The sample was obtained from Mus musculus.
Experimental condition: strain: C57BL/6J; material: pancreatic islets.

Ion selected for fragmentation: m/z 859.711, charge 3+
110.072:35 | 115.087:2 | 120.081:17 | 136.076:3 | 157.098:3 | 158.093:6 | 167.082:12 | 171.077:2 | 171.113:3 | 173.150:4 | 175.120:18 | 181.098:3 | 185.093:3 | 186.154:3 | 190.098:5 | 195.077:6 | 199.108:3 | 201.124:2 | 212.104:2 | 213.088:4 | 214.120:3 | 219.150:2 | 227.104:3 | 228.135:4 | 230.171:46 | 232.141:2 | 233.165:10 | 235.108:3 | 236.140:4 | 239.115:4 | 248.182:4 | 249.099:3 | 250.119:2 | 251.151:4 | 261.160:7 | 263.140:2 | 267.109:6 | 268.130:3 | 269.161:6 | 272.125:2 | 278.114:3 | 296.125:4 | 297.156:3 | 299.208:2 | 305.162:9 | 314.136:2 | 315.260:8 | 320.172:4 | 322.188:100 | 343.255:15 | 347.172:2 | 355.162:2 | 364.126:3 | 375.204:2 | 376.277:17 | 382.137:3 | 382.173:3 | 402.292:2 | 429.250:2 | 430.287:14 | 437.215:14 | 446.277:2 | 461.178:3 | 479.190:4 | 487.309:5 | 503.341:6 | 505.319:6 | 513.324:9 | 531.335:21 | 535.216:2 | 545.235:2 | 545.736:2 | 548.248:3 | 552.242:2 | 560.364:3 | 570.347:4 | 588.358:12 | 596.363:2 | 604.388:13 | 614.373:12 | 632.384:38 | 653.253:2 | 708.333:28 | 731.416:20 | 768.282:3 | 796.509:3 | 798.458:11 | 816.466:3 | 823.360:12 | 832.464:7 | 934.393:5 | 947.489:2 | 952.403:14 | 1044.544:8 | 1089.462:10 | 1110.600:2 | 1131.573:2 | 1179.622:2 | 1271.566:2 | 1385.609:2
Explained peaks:
175.12,y1
322.19,y2
437.22,y3
552.24,y4
708.33,y6
823.36,y7
952.40,y8
1089.46,y9
545.24,y9^2
343.26,b1
430.29,b2
531.34,b3
632.38,b4
158.09,y1-NH3
305.16,y2-NH3
535.22,y4-NH3
934.39,y8-H2O
1271.57,y11-H3PO4
1385.61,y12-H3PO4
513.32,b3-H2O
614.37,b4-H2O
798.46,b6-H3PO4
1110.60,b9-H3PO4
315.26,a1
402.29,a2
503.34,a3
604.39,a4
157.10,internal GV
171.11,internal TP-CO
181.10,internal TP-H2O
199.11,internal TP
239.12,internal HE-CO
249.10,internal HE-H2O
251.15,internal LH
267.11,internal HE
272.13,internal DGV
364.13,internal HED-H2O
382.14,internal HED
110.07,imm(H)
120.08,imm(F)
230.17,cleaved tag
545.74,y9^2 isotope
Peptide matches:
* [TMT6plex]-LSTTPS[Phospho]PTNS[Phospho]LHEDGVDDFR, probability 65%
* [TMT6plex]-LSTTPSPT[Phospho]NS[Phospho]LHEDGVDDFR, probability 35%
Observed mass: 2576.111 Da